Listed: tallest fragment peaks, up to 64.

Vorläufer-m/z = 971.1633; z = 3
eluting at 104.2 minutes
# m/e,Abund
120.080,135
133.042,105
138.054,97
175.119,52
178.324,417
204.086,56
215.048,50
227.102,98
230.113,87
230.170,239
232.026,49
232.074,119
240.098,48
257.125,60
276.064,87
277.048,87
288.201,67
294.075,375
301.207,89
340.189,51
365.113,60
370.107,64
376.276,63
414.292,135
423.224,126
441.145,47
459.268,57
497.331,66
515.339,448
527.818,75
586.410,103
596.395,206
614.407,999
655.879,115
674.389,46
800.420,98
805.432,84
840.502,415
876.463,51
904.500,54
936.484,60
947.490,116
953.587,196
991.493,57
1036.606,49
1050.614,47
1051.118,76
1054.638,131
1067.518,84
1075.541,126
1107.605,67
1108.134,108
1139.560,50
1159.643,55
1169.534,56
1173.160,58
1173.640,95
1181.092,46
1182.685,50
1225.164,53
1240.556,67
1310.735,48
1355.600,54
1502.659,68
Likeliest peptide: [TMT6plex]-ALTVPELTQQVFDAK[TMT6plex]NMMAAC[Carbamidomethyl]D - 0.99
Modifications: a TMT 6/10/11-plex tag on the N-terminus, a TMT 6/10/11-plex tag on K15 and carbamidomethylation on C21
Chemical formula: C120[13C]8H209N29[15N]2O39S3
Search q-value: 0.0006
Termini: one end was not made by the enzyme
Order taken from the database: P5-E6, N16-M17, M18-A19, C21-D22
Annotation:
- immonium F, 120.080
- immonium C(cam), 133.042
- int. PE, 227.102
- int. TQ, 230.113
- tag ion, 230.170
- int. AC[Carbamidomethyl], 232.074
- int. QQ, 257.125
- y2-H2O, 276.064
- y2, 294.075
- b1, 301.207
- int. PEL, 340.189
- y3, 365.113
- b2, 414.292
- b3-H2O, 497.331
- b3, 515.339
- a4, 586.410
- b4-H2O, 596.395
- b4, 614.407
- int. AK[TMT6plex]NM, 674.389
- b6, 840.502
- b7, 953.587
- b8-H2O, 1036.606
- b15++, 1050.614
- b15++ 13C, 1051.118
- b8, 1054.638
- y8, 1169.534
- b17++, 1173.160
- b9, 1182.685
- y9, 1240.556
- b10, 1310.735
- y10, 1355.600
- y11, 1502.659

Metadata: Organism(s): Homo sapiens. Conditions of this sample: material: cultured cells. Peptides were generated by digestion with trypsin. Peptides were fragmented with HCD and the spectra were recorded on Orbitrap Fusion Lumos.